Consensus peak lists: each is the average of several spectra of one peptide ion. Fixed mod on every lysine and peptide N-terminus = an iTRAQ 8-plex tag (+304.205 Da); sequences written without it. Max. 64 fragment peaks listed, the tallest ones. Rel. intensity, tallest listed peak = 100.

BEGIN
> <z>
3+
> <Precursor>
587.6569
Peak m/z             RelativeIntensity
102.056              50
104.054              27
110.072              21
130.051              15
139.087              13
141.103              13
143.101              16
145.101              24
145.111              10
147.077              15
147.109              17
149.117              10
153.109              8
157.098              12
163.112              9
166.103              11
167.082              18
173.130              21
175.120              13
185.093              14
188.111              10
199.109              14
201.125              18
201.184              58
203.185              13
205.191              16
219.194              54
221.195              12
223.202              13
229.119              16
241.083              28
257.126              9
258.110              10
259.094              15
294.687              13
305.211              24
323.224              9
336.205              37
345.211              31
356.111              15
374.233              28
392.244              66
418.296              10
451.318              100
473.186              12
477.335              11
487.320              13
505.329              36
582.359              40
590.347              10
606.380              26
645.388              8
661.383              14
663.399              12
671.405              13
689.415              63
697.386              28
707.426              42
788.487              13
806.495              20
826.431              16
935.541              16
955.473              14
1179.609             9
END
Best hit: SITTVEEDMK
P(correct): 99%
Next best: -
Modifications: only the fixed ones
Theoretical neutral mass: 1759.9487 Da
Explained intensity: 46%
Cleavages seen: 9 of 9
Source protein: Hydroxylamine reductase (hcp, P75825)
Residues: 536-545
Protein's organism: Escherichia coli
Order taken from the database: none
Fragment annotation:
E immonium 102.056
M immonium 104.054
intact tag 305.211
b1 392.244
y1 451.318
int VEED 473.186
a2 477.335
b2-H2O 487.320
b2 505.329
y2 582.359
b3 606.380
b4-H2O 689.415
y3 697.386
b4 707.426
b5-H2O 788.487
b5 806.495
y4 826.431
b6 935.541
y5 955.473
b8 1179.609

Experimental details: The specimen is from Escherichia coli. Acquired with HCD fragmentation.